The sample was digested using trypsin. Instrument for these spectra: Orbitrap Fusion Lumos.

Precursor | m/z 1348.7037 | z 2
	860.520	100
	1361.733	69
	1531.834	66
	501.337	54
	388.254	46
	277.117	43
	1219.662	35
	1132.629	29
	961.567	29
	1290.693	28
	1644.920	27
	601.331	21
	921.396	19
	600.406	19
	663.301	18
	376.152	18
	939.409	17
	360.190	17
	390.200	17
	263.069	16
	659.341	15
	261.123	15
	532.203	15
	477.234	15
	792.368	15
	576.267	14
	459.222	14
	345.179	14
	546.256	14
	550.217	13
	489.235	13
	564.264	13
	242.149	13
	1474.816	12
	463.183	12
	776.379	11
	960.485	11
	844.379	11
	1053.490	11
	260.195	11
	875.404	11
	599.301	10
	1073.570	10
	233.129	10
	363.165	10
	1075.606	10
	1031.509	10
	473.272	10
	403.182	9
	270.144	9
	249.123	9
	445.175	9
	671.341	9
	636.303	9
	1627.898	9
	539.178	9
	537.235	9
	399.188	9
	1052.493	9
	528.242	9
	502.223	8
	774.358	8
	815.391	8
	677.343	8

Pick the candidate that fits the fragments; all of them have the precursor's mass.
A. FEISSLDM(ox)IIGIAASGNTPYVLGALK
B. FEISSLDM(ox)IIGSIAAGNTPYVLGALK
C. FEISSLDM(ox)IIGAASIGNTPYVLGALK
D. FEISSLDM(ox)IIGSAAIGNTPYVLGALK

A, peptide FEISSLDM(ox)IIGIAASGNTPYVLGALK.

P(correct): 99%
Labelled peaks:
  233.129 int. M(ox)I-CO
  242.149 int. GIA
  249.123 a(2)
  260.195 y(2)
  261.123 int. M(ox)I
  263.069 int. DM(ox)
  277.117 b(2)
  360.190 int. PYV
  376.152 int. LDM(ox)
  388.254 y(4)
  390.200 b(3)
  403.182 int. SSLD
  459.222 b(4)-H2O
  463.183 int. SLDM(ox)
  473.272 int. PYVL
  477.234 b(4)
  489.235 int. LDM(ox)I
  501.337 y(5)
  546.256 b(5)-H2O
  564.264 b(5)
  600.406 y(6)
  601.331 int. PYVLGA
  659.341 b(6)-H2O
  677.343 b(6)
  774.358 b(7)-H2O
  792.368 b(7)
  860.520 y(8)
  875.404 b(8)-CH4SO
  921.396 b(8)-H2O
  939.409 b(8)
  961.567 y(9)
  1052.493 b(9)
  1053.490 b(9) 13C
  1075.606 y(10)
  1132.629 y(11)
  1219.662 y(12)
  1290.693 y(13)
  1361.733 y(14)
  1474.816 y(15)
  1531.834 y(16)
  1627.898 y(17)-NH3
  1644.920 y(17)